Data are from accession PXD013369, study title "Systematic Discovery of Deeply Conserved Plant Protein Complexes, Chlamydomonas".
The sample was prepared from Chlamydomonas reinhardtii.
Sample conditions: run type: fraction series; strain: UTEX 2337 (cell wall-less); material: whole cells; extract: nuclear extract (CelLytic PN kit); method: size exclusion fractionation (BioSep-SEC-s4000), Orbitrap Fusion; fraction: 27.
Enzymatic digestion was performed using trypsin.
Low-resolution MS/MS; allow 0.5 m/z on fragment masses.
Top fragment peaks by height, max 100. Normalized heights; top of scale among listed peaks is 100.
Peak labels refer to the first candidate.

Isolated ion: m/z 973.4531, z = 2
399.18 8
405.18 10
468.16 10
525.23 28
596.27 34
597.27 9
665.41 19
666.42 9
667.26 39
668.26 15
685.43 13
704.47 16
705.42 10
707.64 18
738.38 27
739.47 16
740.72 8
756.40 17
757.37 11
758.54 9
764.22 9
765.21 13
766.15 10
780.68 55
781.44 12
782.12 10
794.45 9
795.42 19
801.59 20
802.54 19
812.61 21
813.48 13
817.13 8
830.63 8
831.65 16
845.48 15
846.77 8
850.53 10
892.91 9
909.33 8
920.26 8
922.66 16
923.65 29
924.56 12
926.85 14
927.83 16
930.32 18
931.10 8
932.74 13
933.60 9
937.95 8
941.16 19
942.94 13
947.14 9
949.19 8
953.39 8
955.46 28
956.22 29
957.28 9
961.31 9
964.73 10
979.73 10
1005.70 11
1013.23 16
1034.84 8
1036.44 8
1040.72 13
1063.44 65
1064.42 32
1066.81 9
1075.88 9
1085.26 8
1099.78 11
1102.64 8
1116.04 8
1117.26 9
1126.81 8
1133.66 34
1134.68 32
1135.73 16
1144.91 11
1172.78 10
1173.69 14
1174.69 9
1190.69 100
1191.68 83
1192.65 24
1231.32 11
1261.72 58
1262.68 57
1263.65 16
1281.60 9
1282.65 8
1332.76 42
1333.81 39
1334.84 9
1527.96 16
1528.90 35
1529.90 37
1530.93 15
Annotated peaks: y3 +TER (405.18), y5 +FL (665.41), y6 +E (794.45), y8 +GA (922.66), y9 +N (1036.44), y10 +P (1133.66), y11 +G (1190.69), y12 +A (1261.72), y13 +A (1332.76), b10 (685.43), b11 +A (756.40), b17 (1281.60), b8-H2O (525.23), b11-H2O (738.38), b12-H2O (795.42), b9-H2O or y11²⁺ (596.27), y13²⁺ or b10-H2O (667.26), prec-H2O²⁺ (964.73), y5 isotope (666.42), b11-H2O isotope (739.47), y11 isotope (1191.68), y12 isotope (1262.68), b17 isotope (1282.65), y13 isotope (1333.81)
Putative peptide: EGAGGGGGAAAGPNGAEFLTER
Posterior probability: 0.90
Alternative assignments: none found
Elemental formula: C80H124N26O31
Monoisotopic mass: 1944.8926 Da
Precursor mass error: -0.5 ppm
Matched intensity: 38%
Backbone bonds with an ion: 9 of 21
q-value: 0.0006
Protein match: Uncharacterized protein (CHLRE_09g396438v5, A0A2K3DEL6)
Position in protein: 1696-1717
Precursor neutral mass: 1944.892 Da